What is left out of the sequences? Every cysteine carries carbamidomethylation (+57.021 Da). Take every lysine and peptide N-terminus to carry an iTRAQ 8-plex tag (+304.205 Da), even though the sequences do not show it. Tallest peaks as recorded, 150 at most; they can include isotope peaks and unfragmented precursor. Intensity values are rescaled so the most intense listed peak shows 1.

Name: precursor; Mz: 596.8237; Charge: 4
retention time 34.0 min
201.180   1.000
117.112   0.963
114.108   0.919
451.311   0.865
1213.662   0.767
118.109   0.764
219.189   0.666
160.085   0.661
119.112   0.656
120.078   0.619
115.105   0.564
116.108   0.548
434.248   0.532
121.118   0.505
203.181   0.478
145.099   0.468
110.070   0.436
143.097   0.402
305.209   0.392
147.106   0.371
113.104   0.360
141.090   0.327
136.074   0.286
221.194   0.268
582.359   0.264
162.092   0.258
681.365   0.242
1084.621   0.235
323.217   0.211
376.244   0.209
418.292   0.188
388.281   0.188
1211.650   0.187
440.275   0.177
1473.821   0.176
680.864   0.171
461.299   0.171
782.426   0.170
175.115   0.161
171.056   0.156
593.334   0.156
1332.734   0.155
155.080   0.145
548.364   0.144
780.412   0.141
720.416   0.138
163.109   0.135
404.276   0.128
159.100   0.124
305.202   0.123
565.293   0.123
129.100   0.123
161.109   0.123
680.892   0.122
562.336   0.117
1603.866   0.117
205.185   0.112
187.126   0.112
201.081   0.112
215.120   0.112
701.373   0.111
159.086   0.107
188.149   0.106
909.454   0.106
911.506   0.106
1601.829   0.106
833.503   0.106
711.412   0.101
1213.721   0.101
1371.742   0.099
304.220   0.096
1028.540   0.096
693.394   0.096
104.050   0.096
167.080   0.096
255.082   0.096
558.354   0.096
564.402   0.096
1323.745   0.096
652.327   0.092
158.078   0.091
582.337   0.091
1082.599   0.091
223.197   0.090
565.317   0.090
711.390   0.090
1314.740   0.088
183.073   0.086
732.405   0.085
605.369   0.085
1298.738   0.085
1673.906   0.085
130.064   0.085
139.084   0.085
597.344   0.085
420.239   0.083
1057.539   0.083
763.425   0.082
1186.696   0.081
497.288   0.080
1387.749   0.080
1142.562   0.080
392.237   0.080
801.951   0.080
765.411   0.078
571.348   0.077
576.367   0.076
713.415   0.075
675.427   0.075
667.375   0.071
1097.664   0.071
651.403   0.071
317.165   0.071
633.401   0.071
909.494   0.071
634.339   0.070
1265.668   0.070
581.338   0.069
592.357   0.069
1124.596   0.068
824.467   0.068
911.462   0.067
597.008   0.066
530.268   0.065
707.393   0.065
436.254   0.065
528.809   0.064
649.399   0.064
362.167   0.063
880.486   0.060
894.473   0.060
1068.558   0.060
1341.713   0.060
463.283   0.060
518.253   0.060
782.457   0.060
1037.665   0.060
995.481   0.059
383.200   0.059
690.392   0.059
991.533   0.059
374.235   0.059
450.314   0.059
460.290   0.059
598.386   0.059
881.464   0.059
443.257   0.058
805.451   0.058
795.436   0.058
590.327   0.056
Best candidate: EMSKEFIEAEMK (99%)
Elemental formula: C84[13C]21H174N23[15N]3O31S2; Theoretical neutral mass: 2383.2895 Da; Neutral mass: 2383.266 Da
Peak labels: {"104.050": "imm(M)", "113.104": "reporter ion", "114.108": "reporter ion", "115.105": "reporter ion", "116.108": "reporter ion", "117.112": "reporter ion", "118.109": "reporter ion", "119.112": "reporter ion", "121.118": "reporter ion", "305.209": "tag ion", "434.248": "b(1)", "451.311": "y(1)", "565.293": "b(2)", "582.359": "y(2)", "652.327": "b(3)", "680.864": "b(6)(2+)", "681.365": "b(6)(2+) iso1", "693.394": "y(3)-H2O", "711.412": "y(3)", "765.411": "y(4)-NH3", "782.426": "y(4)", "795.436": "parent(3+)", "801.951": "b(8)(2+)", "911.462": "y(5)", "1084.621": "b(4)", "1213.662": "b(5)", "1473.821": "b(7)", "1673.906": "b(9)"}

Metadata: The biological material was derived from Mus musculus. Digestion of the proteins employed trypsin. Acquisition was done on TripleTOF 5600.